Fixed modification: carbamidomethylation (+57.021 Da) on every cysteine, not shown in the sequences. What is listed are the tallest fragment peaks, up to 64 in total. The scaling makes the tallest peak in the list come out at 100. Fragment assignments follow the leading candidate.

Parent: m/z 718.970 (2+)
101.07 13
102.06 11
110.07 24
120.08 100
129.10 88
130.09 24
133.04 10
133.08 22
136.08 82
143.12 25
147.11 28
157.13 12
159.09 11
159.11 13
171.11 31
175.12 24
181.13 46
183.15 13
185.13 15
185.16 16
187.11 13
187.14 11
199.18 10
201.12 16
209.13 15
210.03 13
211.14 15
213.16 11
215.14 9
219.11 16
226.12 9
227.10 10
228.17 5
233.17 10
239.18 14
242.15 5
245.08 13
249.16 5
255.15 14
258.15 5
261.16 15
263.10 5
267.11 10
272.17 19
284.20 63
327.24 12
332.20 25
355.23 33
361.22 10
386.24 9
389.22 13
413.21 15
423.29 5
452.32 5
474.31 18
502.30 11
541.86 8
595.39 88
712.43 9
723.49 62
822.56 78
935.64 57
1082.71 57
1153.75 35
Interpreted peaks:
| m/z | ion |
|---|---|
| 175.12 | y1 +R |
| 272.17 | y2 +P |
| 595.39 | y5 +PLL |
| 723.49 | y6 +K |
| 822.56 | y7 +V |
| 935.64 | y8 +L |
| 1082.71 | y9 +F |
| 541.86 | y9(2+) |
| 1153.75 | y10 +A |
| 171.11 | b2 +GL |
| 284.20 | b3 +L |
| 355.23 | b4 +A |
| 502.30 | b5 +F |
| 255.15 | y2-NH3 |
| 143.12 | a2 |
| 327.24 | a4 |
| 474.31 | a5 |
| 157.13 | internal-LA-CO |
| 183.15 | internal-PL-CO |
| 185.13 | internal-LA |
| 185.16 | internal-LV-CO |
| 211.14 | internal-PL |
| 213.16 | internal-LV |
| 219.11 | internal-AF |
| 228.17 | internal-VK |
| 233.17 | internal-FL-CO |
| 261.16 | internal-FL |
| 332.20 | internal-LAF |
| 452.32 | internal-KPLL |
| 120.08 | imm(F) |
Assignment: GLLAFLVKPLLPR
Estimated probability: 99%
Modified residues: none | Theoretical neutral mass: 1435.9279 Da | Matched intensity: 60% | Bond coverage: 9 of 12 | Source protein: Fatty-acid amide hydrolase 1 (FAAH, O00519) | Position in protein: 416-428 | Taxon: Homo sapiens | Order not shown by the fragments: G1-L2, P9-L11

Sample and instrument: The sample originates from Homo sapiens. Experimental condition: material: ejaculated spermatozoa. The proteins underwent trypsin digestion. Fragmentation: HCD.